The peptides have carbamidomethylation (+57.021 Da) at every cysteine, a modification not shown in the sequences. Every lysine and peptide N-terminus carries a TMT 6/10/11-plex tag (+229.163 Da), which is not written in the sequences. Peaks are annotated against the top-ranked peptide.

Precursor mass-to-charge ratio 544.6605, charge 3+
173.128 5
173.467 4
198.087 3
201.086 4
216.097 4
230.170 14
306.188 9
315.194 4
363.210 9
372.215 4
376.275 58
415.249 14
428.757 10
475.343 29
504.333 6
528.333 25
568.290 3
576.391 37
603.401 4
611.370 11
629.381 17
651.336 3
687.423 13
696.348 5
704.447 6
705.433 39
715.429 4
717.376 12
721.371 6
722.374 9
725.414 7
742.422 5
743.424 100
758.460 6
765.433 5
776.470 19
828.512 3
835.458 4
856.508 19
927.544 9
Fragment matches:
ion	m/z
y1	376.28
y2	475.34
y3	576.39
y4	705.43
y5	776.47
b2	415.25
b3	528.33
b4	629.38
b5	743.42
b6	856.51
b7	927.54
y4-H2O	687.42
y5-H2O	758.46
b4-H2O	611.37
b5-H2O	725.41
a5	715.43
a6	828.51
int. TN-H2O	198.09
int. AE	201.09
int. TN	216.10
tag ion	230.17
Rank 1: NALTNLAETVK (prob. 99%)
PTMs: only the fixed ones
Calculated monoisotopic mass: 1630.9660 Da
Precursor error: -3.9 ppm
Share of listed intensity explained: 79%
Bond coverage: 9 of 10
Source protein: UTP--glucose-1-phosphate uridylyltransferase (CTHT_0053750, G0SBJ0)
Measured neutral mass: 1630.960 Da
Stretches of unproven order: N1-A2

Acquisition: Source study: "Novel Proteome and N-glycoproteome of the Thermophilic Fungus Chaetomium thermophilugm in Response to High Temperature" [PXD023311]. Material from Thermochaetoides thermophila was analysed. Sample conditions: strain: CGMCC 3.17990; material: mycelium; medium: CCM medium; time: 3 days growth; temperature: 30, 50 and 55 °C mixed in one TMT set; fraction: 12. The protein sample was treated with trypsin for digestion. Spectra from Q Exactive Plus, fragmentation method HCD.